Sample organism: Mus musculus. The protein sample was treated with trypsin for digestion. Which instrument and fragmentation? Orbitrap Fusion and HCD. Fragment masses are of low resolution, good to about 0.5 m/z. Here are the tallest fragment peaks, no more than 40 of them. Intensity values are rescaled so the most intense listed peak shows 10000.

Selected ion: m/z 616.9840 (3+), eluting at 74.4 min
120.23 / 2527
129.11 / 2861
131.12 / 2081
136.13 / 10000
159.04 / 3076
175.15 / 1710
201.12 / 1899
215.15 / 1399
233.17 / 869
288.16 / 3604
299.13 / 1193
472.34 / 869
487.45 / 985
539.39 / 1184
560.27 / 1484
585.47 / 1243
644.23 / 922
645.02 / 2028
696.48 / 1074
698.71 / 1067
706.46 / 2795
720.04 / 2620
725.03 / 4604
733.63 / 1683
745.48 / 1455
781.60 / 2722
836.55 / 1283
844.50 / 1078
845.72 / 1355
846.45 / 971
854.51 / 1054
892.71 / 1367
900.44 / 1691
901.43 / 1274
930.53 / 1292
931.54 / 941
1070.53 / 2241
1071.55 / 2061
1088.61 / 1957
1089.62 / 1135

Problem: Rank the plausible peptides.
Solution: SAELGCTVDEVESLIKR
Conf.: 0.99

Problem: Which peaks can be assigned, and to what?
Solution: 725.03 y13^2, 288.16 b3, 159.04 b2, 781.60 y14^2, 131.12 a2, 645.02 y11^2, 1088.61 y9, 175.15 y1, 745.48 y6, 585.47 y10-H2O^2, 1089.62 y9 M+1, 844.50 y7, 696.48 y12^2, 487.45 y8^2